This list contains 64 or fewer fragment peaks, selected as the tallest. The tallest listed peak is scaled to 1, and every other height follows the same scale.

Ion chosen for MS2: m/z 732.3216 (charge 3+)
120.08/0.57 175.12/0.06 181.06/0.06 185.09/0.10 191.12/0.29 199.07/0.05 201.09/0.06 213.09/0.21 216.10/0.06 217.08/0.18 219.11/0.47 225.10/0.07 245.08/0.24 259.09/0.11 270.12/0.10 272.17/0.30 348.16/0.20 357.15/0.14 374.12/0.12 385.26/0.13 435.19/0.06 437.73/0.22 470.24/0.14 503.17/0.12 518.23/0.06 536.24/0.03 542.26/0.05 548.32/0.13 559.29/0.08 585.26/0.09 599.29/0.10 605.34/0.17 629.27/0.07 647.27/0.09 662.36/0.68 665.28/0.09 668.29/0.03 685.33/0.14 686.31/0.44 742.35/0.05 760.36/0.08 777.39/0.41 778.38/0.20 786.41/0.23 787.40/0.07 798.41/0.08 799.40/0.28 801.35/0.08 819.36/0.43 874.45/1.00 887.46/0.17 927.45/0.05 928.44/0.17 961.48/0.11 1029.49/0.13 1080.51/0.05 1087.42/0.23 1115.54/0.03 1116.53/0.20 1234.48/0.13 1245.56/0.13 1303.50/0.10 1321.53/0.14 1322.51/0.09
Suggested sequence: DEEEPKDEDFSPDGGYIPR
Chance of being right: 0.99
Modifications: none | Elemental formula: C94H135N23O38 | Theoretical neutral mass: 2193.9338 Da | Mass error: +4.2 ppm | Explained intensity: 50% | Bond coverage: 13 of 18 | Protein's organism: Homo sapiens | Observed mass: 2193.943 Da | Order not shown by the fragments: D1-E2, P5-D9
Peaks accounted for:
- 175.12: y1
- 272.17: y2
- 385.26: y3
- 548.32: y4
- 605.34: y5
- 662.36: y6
- 777.39: y7
- 874.45: y8
- 437.73: y8^2+
- 961.48: y9
- 245.08: b2
- 374.12: b3
- 503.17: b4
- 1087.42: b9
- 1234.48: b10
- 760.36: y7-17
- 668.29: y12-17^2+
- 1303.50: b11-18
- 217.08: a2
- 185.09: internal SP
- 213.09: internal PD
- 259.09: internal EE
- 585.26: internal PKDED
- 120.08: imm. F
Probably mixed in: FAESTEISELSHN, 2+, precursor 732.34. Ions: b2 219.11, y2 270.12, b3 348.16, y3 357.15, b4 435.19, y4 470.24, b5 536.24, b6 665.28, y6 686.31, y7 799.40, y8 928.44, y9 1029.49, y10 1116.53, y11 1245.56

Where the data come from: organism=Homo sapiens. The fragments were produced by HCD.